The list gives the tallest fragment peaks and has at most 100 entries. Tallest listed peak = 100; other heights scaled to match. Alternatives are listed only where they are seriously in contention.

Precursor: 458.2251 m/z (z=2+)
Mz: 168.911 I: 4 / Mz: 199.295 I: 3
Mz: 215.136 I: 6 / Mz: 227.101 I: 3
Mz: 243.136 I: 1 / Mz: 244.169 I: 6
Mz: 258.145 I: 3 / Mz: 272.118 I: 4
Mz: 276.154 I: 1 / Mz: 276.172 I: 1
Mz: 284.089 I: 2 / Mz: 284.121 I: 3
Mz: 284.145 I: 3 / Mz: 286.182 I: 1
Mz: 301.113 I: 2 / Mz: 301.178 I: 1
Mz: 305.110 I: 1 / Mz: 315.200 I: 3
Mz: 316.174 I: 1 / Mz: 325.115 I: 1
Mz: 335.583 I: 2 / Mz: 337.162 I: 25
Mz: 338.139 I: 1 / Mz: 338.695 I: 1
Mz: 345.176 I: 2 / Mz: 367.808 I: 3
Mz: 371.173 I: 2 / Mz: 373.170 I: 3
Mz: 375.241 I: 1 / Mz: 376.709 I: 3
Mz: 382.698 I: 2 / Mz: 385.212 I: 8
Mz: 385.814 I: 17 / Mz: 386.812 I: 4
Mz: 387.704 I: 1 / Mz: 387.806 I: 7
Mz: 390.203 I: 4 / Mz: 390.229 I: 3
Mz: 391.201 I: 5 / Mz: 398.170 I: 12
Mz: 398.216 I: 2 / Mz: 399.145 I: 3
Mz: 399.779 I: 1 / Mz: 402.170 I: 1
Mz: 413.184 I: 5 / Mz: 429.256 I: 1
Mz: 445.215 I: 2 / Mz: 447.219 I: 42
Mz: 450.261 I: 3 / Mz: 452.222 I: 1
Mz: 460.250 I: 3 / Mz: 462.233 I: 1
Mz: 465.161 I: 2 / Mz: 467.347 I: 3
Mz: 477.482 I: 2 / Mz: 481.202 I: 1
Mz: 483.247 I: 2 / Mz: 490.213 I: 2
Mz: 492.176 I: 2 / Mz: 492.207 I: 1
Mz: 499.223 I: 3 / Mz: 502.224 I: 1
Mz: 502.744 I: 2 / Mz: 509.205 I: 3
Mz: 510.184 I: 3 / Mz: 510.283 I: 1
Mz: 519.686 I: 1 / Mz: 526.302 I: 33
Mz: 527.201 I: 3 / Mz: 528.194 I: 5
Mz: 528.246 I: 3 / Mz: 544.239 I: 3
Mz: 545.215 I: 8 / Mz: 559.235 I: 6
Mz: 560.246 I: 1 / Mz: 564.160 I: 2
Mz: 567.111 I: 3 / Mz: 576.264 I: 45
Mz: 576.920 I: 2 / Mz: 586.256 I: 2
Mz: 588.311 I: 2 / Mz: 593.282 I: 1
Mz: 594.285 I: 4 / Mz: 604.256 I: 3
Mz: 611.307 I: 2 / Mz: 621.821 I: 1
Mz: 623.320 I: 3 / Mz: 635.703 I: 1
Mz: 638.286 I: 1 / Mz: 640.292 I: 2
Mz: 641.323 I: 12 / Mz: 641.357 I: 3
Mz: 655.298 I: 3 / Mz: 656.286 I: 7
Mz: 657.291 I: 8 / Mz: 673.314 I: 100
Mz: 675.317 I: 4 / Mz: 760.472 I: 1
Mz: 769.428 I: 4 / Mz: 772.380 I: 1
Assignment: EIPEGNEK
Certainty: 98%
Modifications: none | Intensity explained: 50% | Bonds covered: 5 of 7 | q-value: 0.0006 | Residues whose order the peaks leave open: E1-I2, E7-K8
Peak identities: a2 at 215.136, int PE at 227.101, b2 at 243.136, y2-H2O at 258.145, y2 at 276.154, int EGN at 301.113, y6(2+) at 337.162, y3-NH3 at 373.170, y3 at 390.203, int PEGN at 398.170, y4 at 447.219, y5-NH3 at 559.235, y5 at 576.264, b6 at 640.292, y6-H2O at 655.298, y6-NH3 at 656.286, y6 at 673.314

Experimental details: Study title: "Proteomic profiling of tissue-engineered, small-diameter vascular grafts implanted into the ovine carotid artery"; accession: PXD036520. The sample originates from Ovis aries. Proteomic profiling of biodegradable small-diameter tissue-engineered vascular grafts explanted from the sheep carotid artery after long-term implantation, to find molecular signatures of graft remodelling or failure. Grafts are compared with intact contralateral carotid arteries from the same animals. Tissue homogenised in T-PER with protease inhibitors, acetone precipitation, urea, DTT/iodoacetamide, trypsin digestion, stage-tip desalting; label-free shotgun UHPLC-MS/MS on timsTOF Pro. Proteins were cut into peptides with trypsin. The instrument was timsTOF Pro.